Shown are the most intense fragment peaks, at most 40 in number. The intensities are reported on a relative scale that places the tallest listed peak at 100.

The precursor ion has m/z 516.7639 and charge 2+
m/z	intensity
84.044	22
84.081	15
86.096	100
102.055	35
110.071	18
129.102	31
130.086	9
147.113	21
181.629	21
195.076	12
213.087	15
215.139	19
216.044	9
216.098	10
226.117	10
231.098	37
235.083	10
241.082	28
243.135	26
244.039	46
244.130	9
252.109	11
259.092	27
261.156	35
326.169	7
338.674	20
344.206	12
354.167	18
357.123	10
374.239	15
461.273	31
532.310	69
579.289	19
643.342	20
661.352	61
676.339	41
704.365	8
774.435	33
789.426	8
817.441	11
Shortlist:
* EELEASLNK (high)
Chemical formula: C43H73N11O18
Bonds covered: 7 of 8
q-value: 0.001
Interpreted peaks: y1 147.113 | y2 261.156 | y3 374.239 | y4 461.273 | y5 532.310 | y6 661.352 | y7 774.435 | b2 259.092 | y1-H2O 129.102 | y1-NH3 130.086 | y2-NH3 244.130 | y6-H2O 643.342 | b2-H2O 241.082 | b3-H2O 354.167 | a1 102.055 | a2 231.098 | internal-EL-CO 215.139 | internal-EL 243.135 | imm E-H2O 84.044 | imm K-NH3 84.081 | imm L/I 86.096

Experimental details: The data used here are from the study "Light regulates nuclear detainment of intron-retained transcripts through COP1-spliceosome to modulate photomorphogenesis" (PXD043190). The biological material was derived from Arabidopsis thaliana. Experimental condition: genotype: DCS3 overexpression (HA tag); treatment: immunoprecipitation bait DCS3 (HA tag). Proteolysis was carried out with trypsin. How were the spectra acquired? On Orbitrap Fusion, using HCD.